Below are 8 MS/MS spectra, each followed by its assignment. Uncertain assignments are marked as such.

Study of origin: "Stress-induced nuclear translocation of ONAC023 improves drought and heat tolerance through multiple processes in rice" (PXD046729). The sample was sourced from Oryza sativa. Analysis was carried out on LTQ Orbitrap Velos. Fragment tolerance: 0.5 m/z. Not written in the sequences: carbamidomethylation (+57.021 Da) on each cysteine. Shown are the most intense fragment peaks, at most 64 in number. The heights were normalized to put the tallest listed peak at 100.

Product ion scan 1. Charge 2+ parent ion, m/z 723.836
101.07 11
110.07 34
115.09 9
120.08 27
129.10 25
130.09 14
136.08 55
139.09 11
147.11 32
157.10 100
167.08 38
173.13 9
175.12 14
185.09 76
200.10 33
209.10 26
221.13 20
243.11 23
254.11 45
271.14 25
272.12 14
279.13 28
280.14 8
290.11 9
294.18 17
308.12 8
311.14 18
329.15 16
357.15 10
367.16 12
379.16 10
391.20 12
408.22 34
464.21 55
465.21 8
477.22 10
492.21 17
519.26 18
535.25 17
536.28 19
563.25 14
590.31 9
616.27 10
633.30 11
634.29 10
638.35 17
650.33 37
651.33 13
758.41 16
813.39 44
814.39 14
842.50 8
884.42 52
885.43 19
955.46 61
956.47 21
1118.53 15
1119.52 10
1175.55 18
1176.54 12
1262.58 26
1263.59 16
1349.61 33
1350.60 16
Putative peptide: unidentified

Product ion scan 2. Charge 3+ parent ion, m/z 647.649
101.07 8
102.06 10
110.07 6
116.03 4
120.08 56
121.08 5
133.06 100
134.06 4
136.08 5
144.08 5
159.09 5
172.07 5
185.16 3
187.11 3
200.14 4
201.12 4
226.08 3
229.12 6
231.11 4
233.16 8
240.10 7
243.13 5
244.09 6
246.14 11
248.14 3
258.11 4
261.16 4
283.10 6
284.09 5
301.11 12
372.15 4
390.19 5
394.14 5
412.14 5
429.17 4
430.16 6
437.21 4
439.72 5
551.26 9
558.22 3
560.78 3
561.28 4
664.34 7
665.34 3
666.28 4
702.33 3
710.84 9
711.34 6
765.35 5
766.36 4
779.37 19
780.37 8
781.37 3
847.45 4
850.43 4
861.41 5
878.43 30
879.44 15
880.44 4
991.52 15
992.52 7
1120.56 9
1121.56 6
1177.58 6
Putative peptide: unknown

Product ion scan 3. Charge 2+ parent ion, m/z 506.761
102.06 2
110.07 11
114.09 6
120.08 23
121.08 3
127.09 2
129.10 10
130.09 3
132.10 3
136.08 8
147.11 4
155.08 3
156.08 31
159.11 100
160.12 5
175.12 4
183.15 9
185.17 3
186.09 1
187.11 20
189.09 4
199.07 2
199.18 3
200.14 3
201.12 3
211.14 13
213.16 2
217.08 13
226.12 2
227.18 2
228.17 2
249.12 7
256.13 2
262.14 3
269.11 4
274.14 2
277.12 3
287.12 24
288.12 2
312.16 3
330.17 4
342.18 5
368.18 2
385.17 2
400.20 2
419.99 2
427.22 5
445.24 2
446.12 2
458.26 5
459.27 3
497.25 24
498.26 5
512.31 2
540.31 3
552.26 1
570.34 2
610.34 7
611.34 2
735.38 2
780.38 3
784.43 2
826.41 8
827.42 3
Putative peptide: no peptide assigned

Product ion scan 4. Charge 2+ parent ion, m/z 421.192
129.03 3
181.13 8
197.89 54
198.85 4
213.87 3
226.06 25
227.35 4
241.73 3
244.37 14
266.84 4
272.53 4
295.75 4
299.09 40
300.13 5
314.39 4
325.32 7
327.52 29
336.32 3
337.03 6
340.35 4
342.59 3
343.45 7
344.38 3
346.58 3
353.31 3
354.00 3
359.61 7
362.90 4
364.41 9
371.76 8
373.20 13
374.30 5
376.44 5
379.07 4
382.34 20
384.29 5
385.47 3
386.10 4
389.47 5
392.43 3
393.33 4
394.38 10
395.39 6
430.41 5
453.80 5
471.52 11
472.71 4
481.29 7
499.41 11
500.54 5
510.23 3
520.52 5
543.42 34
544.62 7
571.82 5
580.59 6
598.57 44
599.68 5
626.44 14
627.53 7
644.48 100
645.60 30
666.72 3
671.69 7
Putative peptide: unknown

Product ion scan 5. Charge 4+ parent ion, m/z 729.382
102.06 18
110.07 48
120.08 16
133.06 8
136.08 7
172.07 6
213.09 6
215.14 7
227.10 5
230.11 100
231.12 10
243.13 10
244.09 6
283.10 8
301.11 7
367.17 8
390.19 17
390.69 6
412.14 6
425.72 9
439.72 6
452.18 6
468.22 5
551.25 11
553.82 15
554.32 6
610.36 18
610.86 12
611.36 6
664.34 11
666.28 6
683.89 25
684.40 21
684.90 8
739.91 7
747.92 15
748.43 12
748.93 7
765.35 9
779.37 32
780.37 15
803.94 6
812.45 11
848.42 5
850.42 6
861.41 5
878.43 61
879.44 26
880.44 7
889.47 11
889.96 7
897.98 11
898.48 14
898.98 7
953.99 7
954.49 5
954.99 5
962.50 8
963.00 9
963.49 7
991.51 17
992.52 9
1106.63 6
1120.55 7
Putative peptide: unassigned

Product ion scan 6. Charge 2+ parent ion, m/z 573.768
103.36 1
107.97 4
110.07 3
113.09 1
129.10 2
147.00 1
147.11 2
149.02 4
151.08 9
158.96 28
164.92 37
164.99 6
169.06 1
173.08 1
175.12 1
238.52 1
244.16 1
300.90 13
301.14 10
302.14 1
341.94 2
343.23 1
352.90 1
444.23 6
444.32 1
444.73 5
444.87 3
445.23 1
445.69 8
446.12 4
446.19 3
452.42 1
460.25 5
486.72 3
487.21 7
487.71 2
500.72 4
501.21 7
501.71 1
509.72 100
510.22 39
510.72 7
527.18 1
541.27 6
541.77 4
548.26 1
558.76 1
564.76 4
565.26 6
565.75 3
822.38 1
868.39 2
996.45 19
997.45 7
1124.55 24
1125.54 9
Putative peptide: no peptide assigned

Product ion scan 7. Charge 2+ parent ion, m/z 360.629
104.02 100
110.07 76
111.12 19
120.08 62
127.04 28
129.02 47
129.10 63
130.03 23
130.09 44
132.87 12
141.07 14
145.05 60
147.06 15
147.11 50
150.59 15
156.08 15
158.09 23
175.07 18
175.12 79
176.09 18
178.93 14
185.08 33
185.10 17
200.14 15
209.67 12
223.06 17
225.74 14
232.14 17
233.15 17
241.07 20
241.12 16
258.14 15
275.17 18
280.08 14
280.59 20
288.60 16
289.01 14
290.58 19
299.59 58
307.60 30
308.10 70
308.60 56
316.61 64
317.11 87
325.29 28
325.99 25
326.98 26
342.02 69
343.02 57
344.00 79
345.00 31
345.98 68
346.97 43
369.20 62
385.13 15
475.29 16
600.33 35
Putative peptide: none found

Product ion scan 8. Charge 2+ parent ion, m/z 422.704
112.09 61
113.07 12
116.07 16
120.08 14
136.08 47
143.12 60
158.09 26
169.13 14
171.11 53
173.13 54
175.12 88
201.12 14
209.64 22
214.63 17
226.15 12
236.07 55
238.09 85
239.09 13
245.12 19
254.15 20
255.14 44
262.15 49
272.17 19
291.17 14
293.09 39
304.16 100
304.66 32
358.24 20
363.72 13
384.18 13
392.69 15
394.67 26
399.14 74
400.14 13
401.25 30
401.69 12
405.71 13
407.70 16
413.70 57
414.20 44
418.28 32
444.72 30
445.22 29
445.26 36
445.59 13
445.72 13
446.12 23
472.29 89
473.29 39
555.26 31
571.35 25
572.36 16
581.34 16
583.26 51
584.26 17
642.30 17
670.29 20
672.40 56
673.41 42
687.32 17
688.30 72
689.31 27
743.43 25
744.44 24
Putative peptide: TATKT(+79.97)SR (probable)
Assigned peaks:
112.09 61 none
113.07 12 none
116.07 16 none
120.08 14 none
136.08 47 none
143.12 60 none
158.09 26 y1-NH3
169.13 14 none
171.11 53 none
173.13 54 b2
175.12 88 y1
201.12 14 none
209.64 22 none
214.63 17 none
226.15 12 none
236.07 55 none
238.09 85 none
239.09 13 none
245.12 19 y2-NH3
254.15 20 none
255.14 44 none
262.15 49 y2
272.17 19 none
291.17 14 none
293.09 39 none
304.16 100 none
304.66 32 none
358.24 20 none
363.72 13 none
384.18 13 b4-H2O
392.69 15 none
394.67 26 none
399.14 74 none
400.14 13 none
401.25 30 none
401.69 12 none
405.71 13 none
407.70 16 none
413.70 57 parent-H2O^2
414.20 44 none
418.28 32 none
444.72 30 none
445.22 29 none
445.26 36 none
445.59 13 none
445.72 13 none
446.12 23 none
472.29 89 none
473.29 39 none
555.26 31 none
571.35 25 y4
572.36 16 none
581.34 16 none
583.26 51 b5
584.26 17 b5 13C
642.30 17 a6
670.29 20 b6
672.40 56 y5
673.41 42 none
687.32 17 none
688.30 72 none
689.31 27 none
743.43 25 y6
744.44 24 none